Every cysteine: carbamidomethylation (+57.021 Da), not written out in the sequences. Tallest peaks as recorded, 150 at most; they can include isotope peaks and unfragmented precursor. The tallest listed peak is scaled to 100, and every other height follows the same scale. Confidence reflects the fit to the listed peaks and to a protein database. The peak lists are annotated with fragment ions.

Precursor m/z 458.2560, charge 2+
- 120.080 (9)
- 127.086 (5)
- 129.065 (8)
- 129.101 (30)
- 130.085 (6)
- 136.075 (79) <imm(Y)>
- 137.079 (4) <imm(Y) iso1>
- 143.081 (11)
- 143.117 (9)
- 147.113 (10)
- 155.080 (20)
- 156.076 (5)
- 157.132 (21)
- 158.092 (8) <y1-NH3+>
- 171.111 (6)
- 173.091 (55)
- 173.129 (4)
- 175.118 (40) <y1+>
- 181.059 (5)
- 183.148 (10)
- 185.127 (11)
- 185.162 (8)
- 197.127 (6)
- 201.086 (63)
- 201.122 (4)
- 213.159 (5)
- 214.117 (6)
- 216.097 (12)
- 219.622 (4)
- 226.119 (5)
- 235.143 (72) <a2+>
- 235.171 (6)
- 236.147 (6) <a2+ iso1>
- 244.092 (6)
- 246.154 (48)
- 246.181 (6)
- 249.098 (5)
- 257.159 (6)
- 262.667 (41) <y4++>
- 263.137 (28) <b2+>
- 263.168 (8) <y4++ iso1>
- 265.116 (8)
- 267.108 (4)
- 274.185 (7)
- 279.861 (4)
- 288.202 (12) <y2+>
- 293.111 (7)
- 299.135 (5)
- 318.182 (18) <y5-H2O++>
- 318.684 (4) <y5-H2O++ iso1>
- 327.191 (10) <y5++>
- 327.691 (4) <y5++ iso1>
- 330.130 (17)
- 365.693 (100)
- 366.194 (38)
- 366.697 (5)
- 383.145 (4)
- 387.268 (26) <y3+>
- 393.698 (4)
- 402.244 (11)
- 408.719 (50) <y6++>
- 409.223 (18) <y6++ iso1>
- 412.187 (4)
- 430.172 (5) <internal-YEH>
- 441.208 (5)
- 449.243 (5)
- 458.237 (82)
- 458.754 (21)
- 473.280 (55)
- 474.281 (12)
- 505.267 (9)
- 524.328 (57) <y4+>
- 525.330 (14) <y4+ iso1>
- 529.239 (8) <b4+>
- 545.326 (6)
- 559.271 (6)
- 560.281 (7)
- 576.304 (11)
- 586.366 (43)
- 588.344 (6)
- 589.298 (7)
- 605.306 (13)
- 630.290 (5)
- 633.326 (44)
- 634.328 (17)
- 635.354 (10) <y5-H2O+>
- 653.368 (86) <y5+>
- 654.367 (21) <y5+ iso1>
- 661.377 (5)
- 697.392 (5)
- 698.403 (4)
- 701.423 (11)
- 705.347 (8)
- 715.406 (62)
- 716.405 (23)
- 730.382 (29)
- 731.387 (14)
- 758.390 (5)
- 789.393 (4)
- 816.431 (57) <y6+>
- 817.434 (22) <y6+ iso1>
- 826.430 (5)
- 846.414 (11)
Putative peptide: VYEHVLR
Confidence in the match: very high, 99%
Mods: none
Monoisotopic mass: 914.4974 Da
Mass error: +0.1 ppm
Explained intensity: 38%
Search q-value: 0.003
Residues the ladder does not order: none

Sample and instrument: The protease here was trypsin. The instrument was Orbitrap Exploris 480, and the fragmentation method was HCD.